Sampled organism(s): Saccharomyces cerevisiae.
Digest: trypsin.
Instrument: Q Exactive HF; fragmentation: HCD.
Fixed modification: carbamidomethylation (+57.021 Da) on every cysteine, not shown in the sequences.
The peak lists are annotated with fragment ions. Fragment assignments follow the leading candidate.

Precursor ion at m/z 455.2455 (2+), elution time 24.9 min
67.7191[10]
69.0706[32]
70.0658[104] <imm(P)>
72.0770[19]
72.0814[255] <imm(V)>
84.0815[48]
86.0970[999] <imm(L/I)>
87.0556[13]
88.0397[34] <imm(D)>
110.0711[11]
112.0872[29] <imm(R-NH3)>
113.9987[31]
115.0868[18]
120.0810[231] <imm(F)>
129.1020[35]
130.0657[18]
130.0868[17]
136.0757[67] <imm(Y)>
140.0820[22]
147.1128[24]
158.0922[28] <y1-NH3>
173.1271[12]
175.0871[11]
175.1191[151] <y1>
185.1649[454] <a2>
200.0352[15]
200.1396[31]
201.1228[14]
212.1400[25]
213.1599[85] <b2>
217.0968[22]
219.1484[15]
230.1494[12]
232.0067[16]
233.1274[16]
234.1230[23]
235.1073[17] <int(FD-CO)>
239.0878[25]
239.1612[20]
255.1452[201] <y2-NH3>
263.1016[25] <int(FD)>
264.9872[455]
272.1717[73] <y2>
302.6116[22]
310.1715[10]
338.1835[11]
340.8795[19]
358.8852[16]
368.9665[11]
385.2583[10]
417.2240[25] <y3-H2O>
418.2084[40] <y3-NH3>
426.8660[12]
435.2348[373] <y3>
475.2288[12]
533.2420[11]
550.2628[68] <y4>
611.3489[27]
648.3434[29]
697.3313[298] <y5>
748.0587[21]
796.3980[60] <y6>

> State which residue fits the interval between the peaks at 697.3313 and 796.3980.
The gap comes to 99.0667. The residue that fits is valine (V), residue mass 99.0684.

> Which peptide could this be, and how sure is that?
{"IVFDYPR": "confident"}